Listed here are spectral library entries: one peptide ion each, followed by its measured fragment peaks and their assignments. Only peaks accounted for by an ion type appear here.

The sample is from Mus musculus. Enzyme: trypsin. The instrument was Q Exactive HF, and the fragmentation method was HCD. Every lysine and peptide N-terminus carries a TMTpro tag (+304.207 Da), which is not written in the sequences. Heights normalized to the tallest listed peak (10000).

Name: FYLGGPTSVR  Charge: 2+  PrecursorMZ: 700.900
pico 112.087 intens. 725 Imm-R-NH3; pico 158.093 intens. 1766 y1-NH3; pico 175.119 intens. 10000 y1; pico 274.188 intens. 1715 y2; pico 305.215 intens. 3763 whole tag; pico 344.194 intens. 1335 y3-NH3; pico 361.220 intens. 760 y3; pico 424.288 intens. 3451 a1; pico 452.284 intens. 7685 b1; pico 542.295 intens. 1416 y5-NH3;
pico 559.322 intens. 1930 y5; pico 587.354 intens. 1525 a2; pico 599.317 intens. 1666 y6-NH3; pico 615.349 intens. 6320 b2; pico 616.345 intens. 1688 y6; pico 656.338 intens. 2545 y7-NH3; pico 673.363 intens. 4095 y7; pico 728.432 intens. 4217 b3; pico 785.454 intens. 3540 b4; pico 842.477 intens. 9246 b5;
pico 949.513 intens. 6813 y9
P(correct): 0.99

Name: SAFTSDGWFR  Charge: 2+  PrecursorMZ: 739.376
pico 112.088 intens. 275 Imm-R-NH3; pico 120.081 intens. 1426 Imm-F; pico 158.093 intens. 1078 y1-NH3; pico 159.092 intens. 1394 Imm-W; pico 175.120 intens. 3896 y1; pico 305.162 intens. 1795 y2-NH3; pico 305.215 intens. 2291 whole tag; pico 322.188 intens. 317 y2; pico 392.248 intens. 375 b1; pico 463.285 intens. 399 b2;
pico 548.263 intens. 259 y4-NH3; pico 565.290 intens. 10000 y4; pico 610.354 intens. 351 b3; pico 913.463 intens. 1165 b6; pico 970.484 intens. 1042 b7
P(correct): 0.99

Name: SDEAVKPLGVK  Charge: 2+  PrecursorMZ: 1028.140
pico 305.215 intens. 2304 whole tag; pico 392.249 intens. 652 b1; pico 451.322 intens. 4139 y1; pico 507.276 intens. 2296 b2; pico 550.391 intens. 787 y2; pico 603.419 intens. 223 int AVK; pico 607.413 intens. 3227 y3; pico 608.325 intens. 211 a3; pico 619.869 intens. 1624 b6++; pico 625.431 intens. 817 y6++;
pico 636.319 intens. 2027 b3; pico 643.449 intens. 252 int KPL; pico 674.965 intens. 541 y7++; pico 679.362 intens. 545 a4; pico 707.357 intens. 3812 b4; pico 720.498 intens. 632 y4; pico 732.463 intens. 755 int EAVK; pico 753.449 intens. 247 b9++; pico 775.004 intens. 578 y9++; pico 778.432 intens. 870 a5;
pico 802.984 intens. 822 b10++; pico 806.426 intens. 3435 b5; pico 817.551 intens. 10000 y5; pico 1019.137 intens. 660 precursor-H2O++; pico 1210.733 intens. 1512 a6; pico 1238.730 intens. 5406 b6; pico 1249.855 intens. 1880 y6; pico 1419.964 intens. 387 y8; pico 1420.875 intens. 672 a8; pico 1448.867 intens. 996 b8;
pico 1505.888 intens. 565 b9; pico 1549.006 intens. 235 y9; pico 1604.955 intens. 716 b10
P(correct): 0.99

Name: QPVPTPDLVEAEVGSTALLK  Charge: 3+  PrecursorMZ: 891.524
pico 199.109 intens. 184 int PT; pico 201.088 intens. 247 int EA; pico 213.088 intens. 674 int PD; pico 229.119 intens. 457 int DL; pico 298.177 intens. 158 int VPT; pico 305.216 intens. 611 whole tag; pico 312.120 intens. 158 int EAE-H2O; pico 326.172 intens. 1075 int PDL; pico 330.130 intens. 197 int EAE; pico 411.189 intens. 988 int PTPD;
pico 425.241 intens. 533 int PDLV; pico 429.199 intens. 219 int VEAE; pico 433.274 intens. 2485 b1; pico 451.322 intens. 4412 y1; pico 524.273 intens. 1060 int PTPDL; pico 530.331 intens. 169 b2; pico 554.284 intens. 790 int PDLVE; pico 564.407 intens. 2612 y2; pico 601.401 intens. 894 a3; pico 623.342 intens. 773 int PTPDLV;
pico 629.398 intens. 10000 b3; pico 677.492 intens. 2047 y3; pico 748.529 intens. 1332 y4; pico 809.488 intens. 180 b5-H2O; pico 827.500 intens. 3259 b5; pico 849.577 intens. 223 y5; pico 936.608 intens. 231 y6; pico 993.633 intens. 1394 y7; pico 1039.582 intens. 926 b7; pico 1152.665 intens. 995 b8;
pico 1251.733 intens. 663 b9; pico 1380.777 intens. 205 b10; pico 1451.813 intens. 169 b11; pico 1452.827 intens. 176 b11 M+1
P(correct): 0.99

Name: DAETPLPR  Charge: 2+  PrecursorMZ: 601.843
pico 102.056 intens. 360 Imm-E; pico 112.088 intens. 543 Imm-R-NH3; pico 157.109 intens. 358 y1-H2O; pico 158.093 intens. 381 y1-NH3; pico 175.120 intens. 3997 y1; pico 183.150 intens. 358 int PL-CO; pico 211.145 intens. 556 int PL; pico 255.146 intens. 7370 y2-NH3; pico 272.173 intens. 2386 y2; pico 305.216 intens. 647 whole tag;
pico 420.243 intens. 2056 b1; pico 465.285 intens. 1779 y4-NH3; pico 482.311 intens. 3379 y4; pico 491.281 intens. 1206 b2; pico 583.359 intens. 4469 y5; pico 620.323 intens. 2199 b3; pico 703.362 intens. 1738 b4-H2O; pico 721.373 intens. 5326 b4; pico 783.441 intens. 10000 y7; pico 903.516 intens. 535 a6;
pico 931.512 intens. 1712 b6
P(correct): 0.99